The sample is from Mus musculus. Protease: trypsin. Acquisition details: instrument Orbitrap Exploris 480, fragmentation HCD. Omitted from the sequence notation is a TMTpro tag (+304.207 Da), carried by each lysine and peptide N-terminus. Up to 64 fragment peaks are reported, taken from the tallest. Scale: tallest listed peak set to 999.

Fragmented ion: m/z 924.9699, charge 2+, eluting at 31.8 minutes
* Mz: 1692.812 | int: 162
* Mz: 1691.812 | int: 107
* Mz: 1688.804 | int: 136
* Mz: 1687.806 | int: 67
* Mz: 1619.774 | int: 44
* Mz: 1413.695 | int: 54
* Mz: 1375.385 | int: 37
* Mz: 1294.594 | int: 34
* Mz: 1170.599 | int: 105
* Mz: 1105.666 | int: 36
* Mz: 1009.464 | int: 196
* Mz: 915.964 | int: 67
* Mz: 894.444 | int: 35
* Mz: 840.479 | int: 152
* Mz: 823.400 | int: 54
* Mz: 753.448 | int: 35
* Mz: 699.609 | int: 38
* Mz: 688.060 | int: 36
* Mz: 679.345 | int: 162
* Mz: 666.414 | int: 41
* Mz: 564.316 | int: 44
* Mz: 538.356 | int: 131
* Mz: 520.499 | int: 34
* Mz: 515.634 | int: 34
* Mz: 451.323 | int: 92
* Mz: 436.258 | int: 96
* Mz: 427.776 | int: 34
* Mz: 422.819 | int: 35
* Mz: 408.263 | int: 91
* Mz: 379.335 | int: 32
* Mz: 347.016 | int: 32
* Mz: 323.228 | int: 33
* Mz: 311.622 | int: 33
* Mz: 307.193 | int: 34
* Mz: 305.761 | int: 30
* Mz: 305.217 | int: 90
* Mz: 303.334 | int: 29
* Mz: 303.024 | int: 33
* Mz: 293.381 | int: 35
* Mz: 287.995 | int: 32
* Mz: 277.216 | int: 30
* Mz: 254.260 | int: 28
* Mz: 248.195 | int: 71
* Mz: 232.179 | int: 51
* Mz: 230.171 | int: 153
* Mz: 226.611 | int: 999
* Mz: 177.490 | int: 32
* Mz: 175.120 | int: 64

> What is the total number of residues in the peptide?
Number of residues: 12.

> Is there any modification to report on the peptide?
No.

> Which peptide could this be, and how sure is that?
MQDGSADSSQSK
Confidence: 99%
Could also be: none

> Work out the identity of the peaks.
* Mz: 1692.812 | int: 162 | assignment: none
* Mz: 1691.812 | int: 107 | assignment: none
* Mz: 1688.804 | int: 136 | assignment: none
* Mz: 1687.806 | int: 67 | assignment: none
* Mz: 1619.774 | int: 44 | assignment: none
* Mz: 1413.695 | int: 54 | assignment: y11
* Mz: 1375.385 | int: 37 | assignment: none
* Mz: 1294.594 | int: 34 | assignment: none
* Mz: 1170.599 | int: 105 | assignment: y9
* Mz: 1105.666 | int: 36 | assignment: none
* Mz: 1009.464 | int: 196 | assignment: b7
* Mz: 915.964 | int: 67 | assignment: parent-H2O(2+)
* Mz: 894.444 | int: 35 | assignment: b6
* Mz: 840.479 | int: 152 | assignment: y5
* Mz: 823.400 | int: 54 | assignment: b5
* Mz: 753.448 | int: 35 | assignment: y4
* Mz: 699.609 | int: 38 | assignment: none
* Mz: 688.060 | int: 36 | assignment: none
* Mz: 679.345 | int: 162 | assignment: b3
* Mz: 666.414 | int: 41 | assignment: y3
* Mz: 564.316 | int: 44 | assignment: b2
* Mz: 538.356 | int: 131 | assignment: y2
* Mz: 520.499 | int: 34 | assignment: none
* Mz: 515.634 | int: 34 | assignment: none
* Mz: 451.323 | int: 92 | assignment: y1
* Mz: 436.258 | int: 96 | assignment: b1
* Mz: 427.776 | int: 34 | assignment: none
* Mz: 422.819 | int: 35 | assignment: none
* Mz: 408.263 | int: 91 | assignment: a1
* Mz: 379.335 | int: 32 | assignment: none
* Mz: 347.016 | int: 32 | assignment: none
* Mz: 323.228 | int: 33 | assignment: none
* Mz: 311.622 | int: 33 | assignment: none
* Mz: 307.193 | int: 34 | assignment: none
* Mz: 305.761 | int: 30 | assignment: none
* Mz: 305.217 | int: 90 | assignment: tag ion
* Mz: 303.334 | int: 29 | assignment: none
* Mz: 303.024 | int: 33 | assignment: none
* Mz: 293.381 | int: 35 | assignment: none
* Mz: 287.995 | int: 32 | assignment: none
* Mz: 277.216 | int: 30 | assignment: none
* Mz: 254.260 | int: 28 | assignment: none
* Mz: 248.195 | int: 71 | assignment: none
* Mz: 232.179 | int: 51 | assignment: none
* Mz: 230.171 | int: 153 | assignment: none
* Mz: 226.611 | int: 999 | assignment: none
* Mz: 177.490 | int: 32 | assignment: none
* Mz: 175.120 | int: 64 | assignment: none

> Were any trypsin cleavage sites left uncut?
None were missed.